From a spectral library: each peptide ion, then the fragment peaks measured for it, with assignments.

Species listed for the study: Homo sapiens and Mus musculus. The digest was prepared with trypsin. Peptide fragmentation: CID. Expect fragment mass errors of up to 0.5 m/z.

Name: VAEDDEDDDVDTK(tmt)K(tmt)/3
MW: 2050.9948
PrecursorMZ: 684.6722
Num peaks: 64
245.05 2
300.04 3 b3
342.09 2
360.19 2
367.21 8
376.24 19 y1
377.35 2 y1 iso1
415.17 3 b4
417.86 37 y3 2+
466.36 4
475.31 55 y4 2+
476.09 2
512.21 4 b5-H2O
524.23 2
524.93 20 y5 2+
530.24 8 b5
582.43 26 y6 2+
586.23 3
622.21 11
628.10 40 y12 3+
639.94 34 y7 2+
640.88 9
645.79 8 y13-H2O 3+
651.73 23
652.45 2
654.50 3
659.29 6 b6
661.18 2
663.59 4
666.75 2
667.42 2
670.08 4
672.14 4
672.84 4
675.47 3
697.35 52 y8 2+
698.31 4
735.80 4
744.75 2
753.04 5
761.99 31 y9 2+
774.27 6 b7
780.24 2
816.18 3
818.81 4
819.49 44 y10 2+
821.07 2
830.09 3
838.84 8 b13 2+
868.03 5
876.94 97 y11 2+
878.16 2
889.21 5 b8
915.03 5
932.20 12
932.96 12
941.56 100 y12 2+
959.17 2
977.16 26 y13 2+
982.09 4
1004.42 4 b9
1085.54 2
1103.38 6 b10
1218.25 4
Conf.: 99%

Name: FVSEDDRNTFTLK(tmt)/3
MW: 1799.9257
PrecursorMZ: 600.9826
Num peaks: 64
219.07 11 a2
247.24 7 b2
295.63 4
369.23 2
375.26 2
376.25 37 y1
377.35 2 y1 iso1
489.36 27 y2
490.37 3 y2 iso1
512.86 7
518.83 6
523.82 5 b9-H2O 2+
526.53 2
532.88 8 b9 2+
546.12 2
547.69 2
548.43 3
556.81 4
574.17 2
575.33 2
578.47 2
579.97 3
583.36 7
584.10 3
586.15 3
589.03 32
590.30 43 y3
591.33 10 y3 iso1
592.39 9
595.10 6
612.32 2 y8 2+
613.18 2
631.03 3
634.27 2
638.90 4
640.05 2
642.82 6
648.07 20 b11-H2O 2+ or b11-NH3 2+
656.75 15 b11 2+
657.52 2
658.16 2
660.88 2
669.94 5 y9 2+
695.18 7
699.02 2
699.89 2
704.38 14 b12-H2O 2+
713.18 6
713.89 4
730.23 2
737.44 5 y4
769.02 30 y11-H2O 2+
777.97 100 y11 2+
779.34 2
818.38 2
821.27 2
822.18 4
823.41 4
824.18 2
1046.29 2
1064.64 3
1065.59 2
1211.53 3 b10
1212.33 3
Conf.: 99%